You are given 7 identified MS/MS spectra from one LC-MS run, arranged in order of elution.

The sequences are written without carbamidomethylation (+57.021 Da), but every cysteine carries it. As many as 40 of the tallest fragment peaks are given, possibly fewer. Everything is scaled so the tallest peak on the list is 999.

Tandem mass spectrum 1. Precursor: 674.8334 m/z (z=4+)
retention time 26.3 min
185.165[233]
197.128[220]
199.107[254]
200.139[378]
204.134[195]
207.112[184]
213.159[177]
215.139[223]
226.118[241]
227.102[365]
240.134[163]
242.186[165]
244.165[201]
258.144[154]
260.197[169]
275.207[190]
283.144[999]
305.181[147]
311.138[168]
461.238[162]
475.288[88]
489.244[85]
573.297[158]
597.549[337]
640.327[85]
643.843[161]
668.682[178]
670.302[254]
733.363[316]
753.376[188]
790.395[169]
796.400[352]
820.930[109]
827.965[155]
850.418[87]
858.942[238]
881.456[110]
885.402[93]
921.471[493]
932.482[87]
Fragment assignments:
y2 +KK	275.207
y4 +EA	475.288
y6 +YD	753.376
y8 +PA	921.471
y8++	461.238
y16++	858.942
y23+++	850.418
b2 +FY	311.138
a2	283.144
int. PEEEGK	670.302
First choice: FYPEEEGKPVGIDKADPAYDEAKK
Probability: 0.90

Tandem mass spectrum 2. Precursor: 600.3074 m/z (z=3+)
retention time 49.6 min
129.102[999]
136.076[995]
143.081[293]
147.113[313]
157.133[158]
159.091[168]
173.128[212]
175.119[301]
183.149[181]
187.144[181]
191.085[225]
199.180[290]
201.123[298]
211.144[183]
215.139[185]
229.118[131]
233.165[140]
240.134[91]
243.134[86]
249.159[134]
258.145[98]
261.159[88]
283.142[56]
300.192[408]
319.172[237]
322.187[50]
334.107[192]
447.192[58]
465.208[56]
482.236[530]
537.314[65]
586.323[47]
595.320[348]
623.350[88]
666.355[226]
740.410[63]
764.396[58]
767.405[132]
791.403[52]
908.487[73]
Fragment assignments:
y1 +R	175.119
y3 +GS	319.172
y4 +Y	482.236
y5 +I	595.320
y6 +A	666.355
y7 +T	767.405
b3 +SMD	334.107
b4 +I	447.192
y4-NH3	465.208
a2	191.085
imm. Y	136.076
First choice: SMDILKDASATAIYGSR
Probability: 0.99

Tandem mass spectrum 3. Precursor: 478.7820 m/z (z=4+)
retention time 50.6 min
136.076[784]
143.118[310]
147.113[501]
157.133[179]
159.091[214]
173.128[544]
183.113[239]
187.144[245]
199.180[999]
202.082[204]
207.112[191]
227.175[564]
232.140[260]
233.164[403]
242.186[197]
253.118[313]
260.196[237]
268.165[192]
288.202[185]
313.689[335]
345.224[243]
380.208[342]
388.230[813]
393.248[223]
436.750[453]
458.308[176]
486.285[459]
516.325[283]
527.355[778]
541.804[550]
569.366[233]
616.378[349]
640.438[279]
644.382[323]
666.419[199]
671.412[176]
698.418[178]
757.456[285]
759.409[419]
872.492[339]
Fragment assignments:
y2 +GR	232.140
y4 +GV	388.230
y5 +K	516.325
y6 +Q	644.382
y7 +D	759.409
y7++	380.208
y8 +L	872.492
y8++	436.750
y9++ +V	486.285
b2 +IL	227.175
b5 +KVD	569.366
b6 +P	666.419
y10-NH3++	541.804
a2	199.180
int. LK	242.186
First choice: ILKVDPFQVLDQKGVGR
Probability: 0.99

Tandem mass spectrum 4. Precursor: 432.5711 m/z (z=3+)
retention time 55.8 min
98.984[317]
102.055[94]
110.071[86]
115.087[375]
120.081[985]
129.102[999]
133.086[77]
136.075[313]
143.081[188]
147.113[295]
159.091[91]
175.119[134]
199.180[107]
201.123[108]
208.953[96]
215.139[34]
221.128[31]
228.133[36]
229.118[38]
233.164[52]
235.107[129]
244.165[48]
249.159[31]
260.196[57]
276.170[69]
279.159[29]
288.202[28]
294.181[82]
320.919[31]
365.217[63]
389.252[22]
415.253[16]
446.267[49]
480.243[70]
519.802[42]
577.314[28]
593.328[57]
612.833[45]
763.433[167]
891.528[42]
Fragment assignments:
y1 +K	147.113
y2 +F	294.181
y3 +A	365.217
y4 +D	480.243
y5 +I	593.328
y7 +GI	763.433
y8 +K	891.528
y8++	446.267
y9++ +F	519.802
y10++ +D	577.314
y11++ +A	612.833
b2 +AA	143.081
y1-H2O	129.102
y2-H2O	276.170
a2	115.087
int. ID-CO	201.123
int. ID	229.118
imm. F	120.081
First choice: AADFKGIIDAFK
Probability: 0.99

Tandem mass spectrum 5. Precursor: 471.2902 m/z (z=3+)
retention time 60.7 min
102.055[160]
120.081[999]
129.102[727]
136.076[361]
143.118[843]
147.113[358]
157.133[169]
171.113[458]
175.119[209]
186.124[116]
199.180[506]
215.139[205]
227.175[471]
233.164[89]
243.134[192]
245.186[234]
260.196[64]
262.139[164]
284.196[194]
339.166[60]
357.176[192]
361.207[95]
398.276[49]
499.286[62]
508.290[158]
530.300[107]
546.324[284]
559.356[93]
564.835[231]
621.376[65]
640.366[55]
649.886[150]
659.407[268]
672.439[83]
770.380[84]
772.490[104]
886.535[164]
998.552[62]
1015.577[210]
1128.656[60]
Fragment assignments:
y1 +K	147.113
y2 +D	262.139
y3 +V	361.207
y5 +GK	546.324
y6 +L	659.407
y7 +L	772.490
y8 +N	886.535
y9 +E	1015.577
y9++	508.290
y10 +I	1128.656
y10++	564.835
y11++ +I	621.376
y12++ +G	649.886
b2 +IG	171.113
b3 +I	284.196
b6 +IEN	640.366
y1-H2O	129.102
y9-NH3	998.552
y9-H2O++	499.286
a2	143.118
int. GK	186.124
int. II-CO	199.180
int. IE-CO	215.139
int. II	227.175
int. IE	243.134
int. IEN-H2O	339.166
int. IEN	357.176
int. LGKV	398.276
imm. E	102.055
First choice: IGIIENLLGKVDK
Probability: 0.99

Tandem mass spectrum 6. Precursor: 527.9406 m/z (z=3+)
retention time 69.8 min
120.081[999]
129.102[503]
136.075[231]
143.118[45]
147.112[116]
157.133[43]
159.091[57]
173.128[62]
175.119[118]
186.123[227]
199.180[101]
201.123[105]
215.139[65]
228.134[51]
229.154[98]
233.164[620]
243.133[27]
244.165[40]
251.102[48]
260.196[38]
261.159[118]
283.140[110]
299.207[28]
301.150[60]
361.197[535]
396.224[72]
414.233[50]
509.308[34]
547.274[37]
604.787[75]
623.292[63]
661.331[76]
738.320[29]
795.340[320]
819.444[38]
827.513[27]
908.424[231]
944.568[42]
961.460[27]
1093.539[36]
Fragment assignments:
y1 +R	175.119
y2 +W	361.197
y4 +FD	623.292
y5 +D	738.320
y6 +G	795.340
y7 +I	908.424
y9 +GK	1093.539
y9++	547.274
y10++ +D	604.787
y11++ +L	661.331
b2 +FI	261.159
b8-NH3++	414.233
a2	233.164
int. GK	186.123
int. GKI	299.207
int. DGK	301.150
imm. F	120.081
imm. W	159.091
First choice: FILDGKIGDFDWR
Probability: 0.99

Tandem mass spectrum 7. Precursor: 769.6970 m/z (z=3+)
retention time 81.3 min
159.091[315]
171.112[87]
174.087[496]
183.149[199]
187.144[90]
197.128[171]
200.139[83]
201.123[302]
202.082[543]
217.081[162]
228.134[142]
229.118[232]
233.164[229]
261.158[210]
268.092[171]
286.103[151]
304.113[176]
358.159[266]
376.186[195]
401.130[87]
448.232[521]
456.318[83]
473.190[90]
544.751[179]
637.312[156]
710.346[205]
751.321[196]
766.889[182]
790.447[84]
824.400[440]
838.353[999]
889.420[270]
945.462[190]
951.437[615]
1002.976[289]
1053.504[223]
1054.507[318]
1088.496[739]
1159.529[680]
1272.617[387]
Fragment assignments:
y4	448.232
y7 +GMD	751.321
y8 +S	838.353
y9 +I	951.437
y10 +H	1088.496
y10++	544.751
y11 +A	1159.529
y12 +I	1272.617
y13++ +F	710.346
y14++ +L	766.889
y15++ +D	824.400
y17++ +LE	945.462
y18++ +D	1002.976
y19++ +T	1053.504
b2 +NS	202.082
b3-NH3	286.103
b4-NH3	401.130
a2	174.087
int. IS	201.123
int. TD	217.081
int. DL	229.118
int. LF-CO	233.164
int. LF	261.158
int. STD	304.113
int. DLE	358.159
int. DLF	376.186
int. DLED	473.190
First choice: NSTDLEDLFIAHISGMDAMAR
Probability: 0.99

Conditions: Proteins were proteolysed with trypsin. Measured on Q Exactive HF.